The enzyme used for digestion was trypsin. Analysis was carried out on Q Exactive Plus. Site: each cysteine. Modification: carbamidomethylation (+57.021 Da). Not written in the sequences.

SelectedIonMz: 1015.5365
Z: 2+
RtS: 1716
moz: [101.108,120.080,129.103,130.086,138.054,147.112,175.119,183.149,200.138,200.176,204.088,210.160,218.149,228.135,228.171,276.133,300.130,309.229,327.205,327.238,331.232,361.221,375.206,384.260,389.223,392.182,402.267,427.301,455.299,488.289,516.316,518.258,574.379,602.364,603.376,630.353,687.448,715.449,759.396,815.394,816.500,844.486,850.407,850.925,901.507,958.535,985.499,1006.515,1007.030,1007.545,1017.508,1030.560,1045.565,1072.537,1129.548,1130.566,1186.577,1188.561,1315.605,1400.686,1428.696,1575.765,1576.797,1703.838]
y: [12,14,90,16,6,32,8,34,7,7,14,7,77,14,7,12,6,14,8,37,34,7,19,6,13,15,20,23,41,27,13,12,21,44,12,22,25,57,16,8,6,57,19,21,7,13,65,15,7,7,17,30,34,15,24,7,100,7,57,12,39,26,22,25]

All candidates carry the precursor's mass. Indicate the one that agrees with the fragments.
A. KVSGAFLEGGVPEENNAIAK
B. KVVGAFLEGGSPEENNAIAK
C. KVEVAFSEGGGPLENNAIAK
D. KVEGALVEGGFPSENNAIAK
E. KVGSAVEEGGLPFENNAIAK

Option: B; peptide: KVVGAFLEGGSPEENNAIAK.

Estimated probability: 99%
Peak labels:
a1	101.11
imm F	120.08
y1-H2O	129.10
y1-NH3	130.09
y1	147.11
y2-H2O	200.14
a2	200.18
b2-H2O	210.16
y2	218.15
internal-VGA	228.14
b2	228.17
internal-GAF	276.13
internal-NNA	300.13
b3-H2O	309.23
internal-VVGA	327.21
b3	327.24
y3	331.23
b4	384.26
y4	402.27
a5	427.30
b5	455.30
y5	516.32
b6	602.36
y6	630.35
b7	715.45
y7	759.40
y16-NH3++	815.39
a8	816.50
b8	844.49
b17++	850.41
b9	901.51
b10	958.54
y9	985.50
precursor-H2O++	1006.52
precursor-NH3++	1007.03
b11	1045.57
y10	1072.54
y11	1129.55
y12	1186.58
y13	1315.61
b14	1400.69
y14	1428.70
y15	1575.77
y17	1703.84